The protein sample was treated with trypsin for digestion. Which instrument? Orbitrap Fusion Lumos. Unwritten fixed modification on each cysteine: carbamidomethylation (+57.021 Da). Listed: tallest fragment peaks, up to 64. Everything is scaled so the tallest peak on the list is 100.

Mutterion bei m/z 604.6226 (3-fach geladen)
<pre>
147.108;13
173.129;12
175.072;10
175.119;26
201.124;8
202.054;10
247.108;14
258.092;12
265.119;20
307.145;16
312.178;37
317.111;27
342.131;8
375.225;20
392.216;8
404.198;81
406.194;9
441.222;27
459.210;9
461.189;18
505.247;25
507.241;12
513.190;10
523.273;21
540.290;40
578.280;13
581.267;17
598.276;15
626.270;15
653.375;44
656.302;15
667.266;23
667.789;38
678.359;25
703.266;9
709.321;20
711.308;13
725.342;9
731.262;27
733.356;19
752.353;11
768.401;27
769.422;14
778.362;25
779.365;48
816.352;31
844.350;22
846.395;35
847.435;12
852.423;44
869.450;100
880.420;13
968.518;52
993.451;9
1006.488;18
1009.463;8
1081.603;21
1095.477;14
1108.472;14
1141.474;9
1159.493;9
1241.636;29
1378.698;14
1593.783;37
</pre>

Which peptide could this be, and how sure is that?
AM[Oxidation]GASHCIVTDLVEHR
Estimated probability: 99%

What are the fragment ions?
173.129	internal VT-CO
175.119	y1
201.124	internal VT
258.092	b3-H2O
312.178	y2
441.222	y3
540.290	y4
653.375	y5
667.266	b7-CH4SO
703.266	a7
731.262	b7
768.401	y6
816.352	a8
844.350	b8
852.423	y7-NH3
869.450	y7
968.518	y8
1081.603	y9
1141.474	b11-H2O
1159.493	b11
1241.636	y10
1378.698	y11
1593.783	y14
Likely co-fragmented peptide: EYTSPEDFHMADGSTK, 3+, precursor 605.59. Ions: y4 392.216, y5 507.241, y6 578.280, y7 709.321, y9 993.451, y10 1108.472